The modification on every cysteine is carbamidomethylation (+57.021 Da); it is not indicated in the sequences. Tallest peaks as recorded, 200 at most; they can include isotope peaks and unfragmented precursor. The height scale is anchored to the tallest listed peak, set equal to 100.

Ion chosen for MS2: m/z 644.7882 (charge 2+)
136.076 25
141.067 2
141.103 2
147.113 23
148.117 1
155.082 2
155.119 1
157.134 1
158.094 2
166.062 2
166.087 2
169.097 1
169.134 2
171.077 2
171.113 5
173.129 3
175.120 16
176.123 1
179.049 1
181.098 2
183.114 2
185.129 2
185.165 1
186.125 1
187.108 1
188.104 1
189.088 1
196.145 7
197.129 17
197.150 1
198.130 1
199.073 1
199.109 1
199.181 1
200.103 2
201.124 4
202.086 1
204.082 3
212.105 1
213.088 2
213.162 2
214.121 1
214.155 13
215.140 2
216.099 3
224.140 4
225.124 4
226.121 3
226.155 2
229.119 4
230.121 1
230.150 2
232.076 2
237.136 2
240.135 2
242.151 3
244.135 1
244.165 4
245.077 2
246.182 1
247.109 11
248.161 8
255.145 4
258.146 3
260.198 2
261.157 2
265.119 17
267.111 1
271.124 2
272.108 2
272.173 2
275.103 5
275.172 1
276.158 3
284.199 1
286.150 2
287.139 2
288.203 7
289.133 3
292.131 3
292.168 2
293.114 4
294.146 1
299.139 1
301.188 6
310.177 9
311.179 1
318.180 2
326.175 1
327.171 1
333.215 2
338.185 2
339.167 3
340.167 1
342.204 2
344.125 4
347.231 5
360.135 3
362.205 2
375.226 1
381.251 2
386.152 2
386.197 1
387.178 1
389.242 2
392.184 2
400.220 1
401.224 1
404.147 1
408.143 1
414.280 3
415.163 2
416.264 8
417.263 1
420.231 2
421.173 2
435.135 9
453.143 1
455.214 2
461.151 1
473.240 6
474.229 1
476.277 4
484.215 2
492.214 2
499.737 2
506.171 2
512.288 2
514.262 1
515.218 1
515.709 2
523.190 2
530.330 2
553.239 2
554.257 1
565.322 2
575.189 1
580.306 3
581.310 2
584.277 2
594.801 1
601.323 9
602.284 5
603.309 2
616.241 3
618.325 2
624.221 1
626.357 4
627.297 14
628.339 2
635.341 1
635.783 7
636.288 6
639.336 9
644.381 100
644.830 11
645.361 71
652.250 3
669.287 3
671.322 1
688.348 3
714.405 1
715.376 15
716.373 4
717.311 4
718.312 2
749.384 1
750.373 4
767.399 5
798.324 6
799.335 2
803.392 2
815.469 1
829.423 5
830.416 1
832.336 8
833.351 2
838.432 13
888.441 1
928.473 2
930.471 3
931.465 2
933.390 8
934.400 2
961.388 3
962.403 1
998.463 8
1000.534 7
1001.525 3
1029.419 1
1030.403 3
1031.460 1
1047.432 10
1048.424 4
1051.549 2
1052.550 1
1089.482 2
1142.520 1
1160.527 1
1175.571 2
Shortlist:
  QLNTDDEYYK [0.99]
Modified residues: none
Molecular formula: C56H81N13O22
Calculated mass: 1287.5619 Da
Intensity explained: 21%
Termini: one end was not made by the enzyme
Order not fixed by the main ion series: Q1-L2
What each peak is:
136.076 → Imm-Y
147.113 → y1
214.155 → a2
1047.432 → y8
310.177 → y2
933.390 → y7
832.336 → y6
635.783 → prec-H2O²⁺
473.240 → y3
798.324 → b7-H2O
636.288 → prec-H2O²⁺ M+1
602.284 → y4
717.311 → y5
225.124 → b2-NH3
224.140 → b2-H2O
961.388 → b8-H2O
242.151 → b2
1030.403 → y8-NH3
339.167 → b3-NH3
669.287 → b6-H2O
934.400 → y7 M+1
338.185 → b3-H2O
515.709 → y8-NH3²⁺
584.277 → y4-H2O
718.312 → y5 M+1
292.168 → y2-H2O
311.179 → y2 M+1
148.117 → y1 M+1
1029.419 → y8-H2O
554.257 → b5-H2O
461.151 → internal-TDDE
515.218 → y8-H2O²⁺
340.167 → b3-NH3 M+1
408.143 → internal-DEY

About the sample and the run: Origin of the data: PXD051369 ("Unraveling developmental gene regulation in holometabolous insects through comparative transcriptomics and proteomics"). The biological material was derived from Bombyx mori. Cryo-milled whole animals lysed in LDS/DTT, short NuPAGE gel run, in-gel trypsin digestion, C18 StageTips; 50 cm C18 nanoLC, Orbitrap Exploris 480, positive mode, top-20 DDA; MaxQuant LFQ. Sample details: material: whole animal; time: pupa, day 3 post-pupation; stage: pupa. Proteolysis was carried out with trypsin. The fragmentation method was HCD, and the measurements were made on Orbitrap Exploris 480.